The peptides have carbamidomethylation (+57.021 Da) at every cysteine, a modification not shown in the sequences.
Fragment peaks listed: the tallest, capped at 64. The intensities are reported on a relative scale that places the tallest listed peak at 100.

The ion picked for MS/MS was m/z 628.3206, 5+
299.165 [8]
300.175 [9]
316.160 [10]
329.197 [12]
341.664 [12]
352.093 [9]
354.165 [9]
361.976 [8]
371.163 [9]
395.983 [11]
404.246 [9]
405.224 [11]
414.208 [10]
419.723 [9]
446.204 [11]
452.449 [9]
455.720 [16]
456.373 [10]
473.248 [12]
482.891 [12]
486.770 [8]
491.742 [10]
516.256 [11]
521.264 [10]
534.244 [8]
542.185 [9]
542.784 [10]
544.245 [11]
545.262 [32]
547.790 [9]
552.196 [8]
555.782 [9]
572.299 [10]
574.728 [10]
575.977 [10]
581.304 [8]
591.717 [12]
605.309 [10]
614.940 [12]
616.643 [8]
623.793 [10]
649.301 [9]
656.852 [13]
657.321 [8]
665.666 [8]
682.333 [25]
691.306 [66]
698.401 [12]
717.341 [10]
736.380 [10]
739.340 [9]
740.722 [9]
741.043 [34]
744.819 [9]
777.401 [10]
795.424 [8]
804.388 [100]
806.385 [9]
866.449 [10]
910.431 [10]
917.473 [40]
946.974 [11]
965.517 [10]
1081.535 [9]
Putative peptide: unassigned

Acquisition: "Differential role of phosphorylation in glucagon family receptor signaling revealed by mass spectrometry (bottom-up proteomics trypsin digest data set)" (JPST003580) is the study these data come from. Taxon: Homo sapiens. The sample was digested using trypsin.